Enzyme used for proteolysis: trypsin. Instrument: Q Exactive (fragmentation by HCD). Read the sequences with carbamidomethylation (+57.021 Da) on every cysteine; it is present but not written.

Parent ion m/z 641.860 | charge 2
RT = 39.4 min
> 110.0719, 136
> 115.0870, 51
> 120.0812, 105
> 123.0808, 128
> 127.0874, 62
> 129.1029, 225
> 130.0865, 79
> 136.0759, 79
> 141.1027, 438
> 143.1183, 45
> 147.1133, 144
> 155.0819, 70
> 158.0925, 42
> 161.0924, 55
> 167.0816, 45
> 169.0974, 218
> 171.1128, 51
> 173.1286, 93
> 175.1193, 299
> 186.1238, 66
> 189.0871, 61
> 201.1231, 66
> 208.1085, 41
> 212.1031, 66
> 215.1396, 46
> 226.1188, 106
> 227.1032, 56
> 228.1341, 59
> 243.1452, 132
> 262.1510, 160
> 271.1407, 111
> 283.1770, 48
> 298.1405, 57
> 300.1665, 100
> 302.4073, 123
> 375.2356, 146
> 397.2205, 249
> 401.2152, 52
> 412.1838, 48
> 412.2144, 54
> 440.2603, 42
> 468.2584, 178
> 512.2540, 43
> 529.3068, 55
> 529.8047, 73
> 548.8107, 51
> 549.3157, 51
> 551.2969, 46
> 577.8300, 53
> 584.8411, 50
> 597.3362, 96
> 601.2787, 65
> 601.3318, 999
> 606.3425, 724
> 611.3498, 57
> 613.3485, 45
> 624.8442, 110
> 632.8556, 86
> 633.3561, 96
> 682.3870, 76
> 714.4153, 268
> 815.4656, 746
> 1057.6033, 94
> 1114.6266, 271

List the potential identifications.
APGK[+114.0429]TLPEISR, probability 0.99

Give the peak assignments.
601.3318,y5
815.4656,y7
606.3425,y10++
141.1027,a2
175.1193,y1
1114.6266,y9
714.4153,y6
397.2205,internal-PGK[+114.0429]
169.0974,b2
468.2584,b4
262.1510,y2
375.2356,y3
226.1188,b3
300.1665,internal-GK[+114.0429]
633.3561,precursor-H2O++ 13C
597.3362,y10-H2O++
1057.6033,y8
173.1286,internal-IS-CO
632.8556,precursor-H2O++
682.3870,b6
529.8047,y8++ 13C
155.0819,internal-PG
201.1231,internal-IS
127.0874,internal-PG-CO
611.3498,internal-PGK[+114.0429]TL
227.1032,internal-PE
529.3068,y8++
401.2152,internal-GK[+114.0429]T
549.3157,y9-H2O++ 13C
548.8107,y9-H2O++
215.1396,internal-TL
551.2969,b5-H2O
158.0925,y1-NH3
440.2603,a4
208.1085,b3-H2O